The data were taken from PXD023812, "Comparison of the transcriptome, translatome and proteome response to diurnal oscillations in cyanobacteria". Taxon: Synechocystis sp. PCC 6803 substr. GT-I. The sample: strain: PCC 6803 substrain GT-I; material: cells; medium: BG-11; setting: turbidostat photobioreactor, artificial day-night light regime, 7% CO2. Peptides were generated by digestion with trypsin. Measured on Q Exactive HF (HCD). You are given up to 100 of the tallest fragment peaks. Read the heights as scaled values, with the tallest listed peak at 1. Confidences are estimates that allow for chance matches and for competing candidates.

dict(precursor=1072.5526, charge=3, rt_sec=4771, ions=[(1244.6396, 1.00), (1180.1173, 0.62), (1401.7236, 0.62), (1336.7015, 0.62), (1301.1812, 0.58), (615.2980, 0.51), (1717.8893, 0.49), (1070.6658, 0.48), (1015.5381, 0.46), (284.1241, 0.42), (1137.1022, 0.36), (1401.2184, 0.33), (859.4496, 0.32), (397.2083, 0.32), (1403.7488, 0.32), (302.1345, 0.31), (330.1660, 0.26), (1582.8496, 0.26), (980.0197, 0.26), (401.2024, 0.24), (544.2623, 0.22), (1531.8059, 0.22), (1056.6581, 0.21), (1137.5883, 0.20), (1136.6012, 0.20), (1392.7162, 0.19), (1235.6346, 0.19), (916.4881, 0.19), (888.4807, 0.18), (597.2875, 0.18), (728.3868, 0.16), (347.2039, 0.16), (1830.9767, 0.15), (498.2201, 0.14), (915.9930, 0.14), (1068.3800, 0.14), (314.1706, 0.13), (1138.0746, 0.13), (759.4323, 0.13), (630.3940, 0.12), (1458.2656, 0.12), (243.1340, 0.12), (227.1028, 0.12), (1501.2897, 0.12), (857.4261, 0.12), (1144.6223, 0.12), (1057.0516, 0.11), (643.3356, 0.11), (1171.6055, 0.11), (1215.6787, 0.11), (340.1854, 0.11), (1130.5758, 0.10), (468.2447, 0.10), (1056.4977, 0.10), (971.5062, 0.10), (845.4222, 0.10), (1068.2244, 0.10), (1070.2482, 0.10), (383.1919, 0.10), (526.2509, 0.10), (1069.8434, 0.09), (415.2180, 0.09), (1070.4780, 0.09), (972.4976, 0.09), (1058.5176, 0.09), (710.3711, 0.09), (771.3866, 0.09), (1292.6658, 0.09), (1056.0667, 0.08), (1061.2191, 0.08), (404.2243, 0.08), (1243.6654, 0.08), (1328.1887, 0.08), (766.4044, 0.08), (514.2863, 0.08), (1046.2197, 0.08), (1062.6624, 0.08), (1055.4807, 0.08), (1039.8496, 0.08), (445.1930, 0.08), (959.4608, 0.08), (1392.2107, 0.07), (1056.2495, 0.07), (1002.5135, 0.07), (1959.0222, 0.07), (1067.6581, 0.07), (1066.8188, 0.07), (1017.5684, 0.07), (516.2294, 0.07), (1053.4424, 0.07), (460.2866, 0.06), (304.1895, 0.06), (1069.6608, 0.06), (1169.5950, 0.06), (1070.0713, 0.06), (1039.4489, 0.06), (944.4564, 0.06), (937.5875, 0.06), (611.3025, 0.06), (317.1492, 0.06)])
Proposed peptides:
* DVSLEAIESELAQIWQTSAQKEEGLIATR	0.99
Mods: none | Molecular formula: C139H227N37O50 | Calculated mass: 3214.6358 Da | Mass error: +0.1 ppm | Intensity explained: 71% | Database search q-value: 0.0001 | Source protein: Putative OxPP cycle protein OpcA (opcA, P73720) | Protein positions: 35-63 | Neutral mass: 3214.636 Da
Ion assignments:
ion	m/z
y3	347.2039
y4	460.2866
y6	630.3940
y7	759.4323
y8	888.4807
y10	1144.6223
y11	1215.6787
y13	1403.7488
y14	1531.8059
y14^2+	766.4044
y15	1717.8893
y15^2+	859.4496
y16	1830.9767
y16^2+	915.9930
y17	1959.0222
y17^2+	980.0197
y18^2+	1015.5381
y20^2+	1136.6012
y21^2+	1180.1173
y22^2+	1244.6396
y23^2+	1301.1812
y24^2+	1336.7015
y25^2+	1401.2184
y27^2+	1501.2897
b3	302.1345
b4	415.2180
b5	544.2623
b6	615.2980
b7	728.3868
b8	857.4261
b9	944.4564
y12-17^2+	643.3356
y17-17^2+	971.5062
y21-17^2+	1171.6055
y22-18^2+	1235.6346
y23-17^2+	1292.6658
y24-17^2+	1328.1887
y25-18^2+	1392.2107
y25-17^2+	1392.7162
b3-18	284.1241
b4-18	397.2083
b5-18	526.2509
b6-18	597.2875
b7-18	710.3711
b10-18	1055.4807
internal LE	243.1340
internal LEA	314.1706
internal SLE	330.1660
internal SLEA	401.2024
y16^2+ 13C	916.4881
y20^2+ 13C	1137.1022
y25^2+ 13C	1401.7236